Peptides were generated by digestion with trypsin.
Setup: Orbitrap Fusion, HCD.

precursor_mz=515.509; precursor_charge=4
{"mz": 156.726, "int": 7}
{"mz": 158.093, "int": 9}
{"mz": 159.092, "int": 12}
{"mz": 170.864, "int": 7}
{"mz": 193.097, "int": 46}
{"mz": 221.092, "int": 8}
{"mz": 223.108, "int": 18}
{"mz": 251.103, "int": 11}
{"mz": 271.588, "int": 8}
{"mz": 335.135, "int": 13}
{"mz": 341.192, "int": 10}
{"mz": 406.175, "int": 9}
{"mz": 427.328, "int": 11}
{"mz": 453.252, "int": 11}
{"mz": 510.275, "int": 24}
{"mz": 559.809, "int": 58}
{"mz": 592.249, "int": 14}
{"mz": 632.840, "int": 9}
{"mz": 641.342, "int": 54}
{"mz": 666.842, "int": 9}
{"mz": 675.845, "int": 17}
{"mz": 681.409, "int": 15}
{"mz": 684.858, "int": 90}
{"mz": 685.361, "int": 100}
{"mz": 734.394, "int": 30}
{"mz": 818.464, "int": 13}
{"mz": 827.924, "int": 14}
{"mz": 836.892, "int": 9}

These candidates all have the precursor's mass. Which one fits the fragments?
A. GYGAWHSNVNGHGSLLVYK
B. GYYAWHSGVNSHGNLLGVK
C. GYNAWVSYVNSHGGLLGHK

It is C, GYNAWVSYVNSHGGLLGHK.

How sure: 99%
Peaks accounted for: imm(W) at 159.09, a2 at 193.10, b2 at 221.09, internal SY-CO at 223.11, internal SY at 251.10, b3 at 335.14, y3 at 341.19, b4 at 406.18, y9++ at 453.25, y10++ at 510.28, y11++ at 559.81, b5 at 592.25, y12++ at 641.34, y13-H2O++ at 675.85, y7 at 681.41, y13++ at 684.86, y13++ iso1 at 685.36, y14++ at 734.39, y8 at 818.46